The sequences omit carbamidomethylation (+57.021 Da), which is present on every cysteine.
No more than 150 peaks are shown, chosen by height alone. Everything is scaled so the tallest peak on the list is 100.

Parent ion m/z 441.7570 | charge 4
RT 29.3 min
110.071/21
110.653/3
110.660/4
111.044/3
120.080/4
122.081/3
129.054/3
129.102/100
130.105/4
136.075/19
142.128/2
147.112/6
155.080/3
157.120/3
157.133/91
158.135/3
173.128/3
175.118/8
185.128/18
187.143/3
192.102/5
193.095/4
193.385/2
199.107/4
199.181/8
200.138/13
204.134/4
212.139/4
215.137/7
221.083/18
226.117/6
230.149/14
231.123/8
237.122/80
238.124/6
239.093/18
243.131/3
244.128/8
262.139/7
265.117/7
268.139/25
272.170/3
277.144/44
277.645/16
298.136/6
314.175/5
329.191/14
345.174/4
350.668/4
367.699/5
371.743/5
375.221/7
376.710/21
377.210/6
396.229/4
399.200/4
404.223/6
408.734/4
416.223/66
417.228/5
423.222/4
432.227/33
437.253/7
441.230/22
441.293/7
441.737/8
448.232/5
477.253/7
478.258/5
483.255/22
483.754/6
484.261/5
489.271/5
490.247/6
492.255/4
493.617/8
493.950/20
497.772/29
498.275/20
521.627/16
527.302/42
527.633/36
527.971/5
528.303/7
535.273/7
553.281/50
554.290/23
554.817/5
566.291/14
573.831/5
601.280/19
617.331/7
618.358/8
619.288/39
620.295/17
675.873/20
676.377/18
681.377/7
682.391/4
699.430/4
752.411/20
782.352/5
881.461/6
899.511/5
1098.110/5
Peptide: ALTKDKLLEAKHSGPR
Probability: 0.99
Formula: C77H134N24O23
Monoisotopic mass: 1763.0054 Da
Mass error: -3.7 ppm
Explained intensity: 52%
Protein: tRNA methyltransferase 10 homolog B (TRMT10B, Q6PF06)
Organism: Homo sapiens
Order not fixed by the main ion series: A1-L2, K6-L7
Fragment ions: 110.071 imm(H), 155.080 internal GP, 157.133 a2, 158.135 a2 M+1, 175.118 y1, 185.128 b2, 187.143 internal LT-CO, 200.138 internal AK, 212.139 internal TK-H2O, 215.137 internal LT, 230.149 internal TK, 243.131 internal LE, 244.128 internal KD, 268.139 y5-H2O++, 272.170 y2, 277.144 y5++, 277.645 y5++ M+1, 329.191 y3, 345.174 internal TKD, 376.710 y7++, 377.210 y7++ M+1, 399.200 y4-NH3, 416.223 y4, 417.228 y4 M+1, 432.227 y8-H2O++, 437.253 prec-H2O++++, 493.617 y13+++, 497.772 y9++, 498.275 y9++ M+1, 527.302 y14+++, 527.633 y14+++ M+1, 527.971 y14+++ M+2, 528.303 y14+++ M+3, 535.273 y5-H2O, 553.281 y5, 618.358 y11++, 675.873 y12++, 676.377 y12++ M+1, 681.377 y6, 752.411 y7, 881.461 y8
Likely interfering peptide: TYEDIDK, charge 2, m/z 442.20; its peaks: 147.112 y1, 262.139 y2, 265.117 b2, 375.221 y3, 490.247 y4, 619.288 y5, 782.352 y6

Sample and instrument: The sample was prepared from Homo sapiens. Enzymatic digestion was performed using trypsin. These are HCD spectra.